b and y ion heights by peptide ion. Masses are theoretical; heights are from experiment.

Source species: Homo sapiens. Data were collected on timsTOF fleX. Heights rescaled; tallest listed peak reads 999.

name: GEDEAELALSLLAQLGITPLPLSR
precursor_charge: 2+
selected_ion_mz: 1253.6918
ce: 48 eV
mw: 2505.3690
- 928.4258,227 <b9>
- 953.5778,474 <y9>
- 1015.4578,659 <b10>
- 1066.6619,999 <y10>
- 1378.8417,803 <y13>
END

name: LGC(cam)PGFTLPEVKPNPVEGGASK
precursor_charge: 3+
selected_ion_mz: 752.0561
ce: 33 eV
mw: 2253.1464
- 885.4753,611 <y17++>
- 913.9860,569 <y18++>
- 943.4706,180 <b9>
- 955.4843,291 <y10>
- 962.5124,999 <y19++>
- 1042.5277,902 <y20++>
- 1071.0385,916 <y21++>
END

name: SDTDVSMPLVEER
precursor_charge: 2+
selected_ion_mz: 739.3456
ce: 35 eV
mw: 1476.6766
- 605.2413,392 <b6>
- 736.2818,493 <b7>
- 946.4186,266 <b9>
- 960.4819,999 <y8>
- 1059.5503,139 <y9>
END

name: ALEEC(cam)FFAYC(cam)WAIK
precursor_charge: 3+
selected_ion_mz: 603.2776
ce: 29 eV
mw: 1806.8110
- 750.3127,847 <b6>
- 840.4073,373 <y6>
- 897.3811,169 <b7>
- 911.4444,186 <y7>
- 968.4182,999 <b8>
- 1058.5128,186 <y8>
- 1131.4816,356 <b9>
- 1205.5812,203 <y9>
END

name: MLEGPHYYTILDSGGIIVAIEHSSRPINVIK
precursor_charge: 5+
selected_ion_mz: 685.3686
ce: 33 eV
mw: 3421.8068
- 838.4963,456 <y15++>
- 895.0383,423 <y16++>
- 923.5491,532 <y17++>
- 952.0598,999 <y18++>
- 980.4979,109 <b18++>
- 995.5758,576 <y19++>
- 1053.0894,684 <y20++>
- 1092.4819,500 <b9>
- 1150.6691,130 <y10>
- 1205.6093,282 <b22++>
END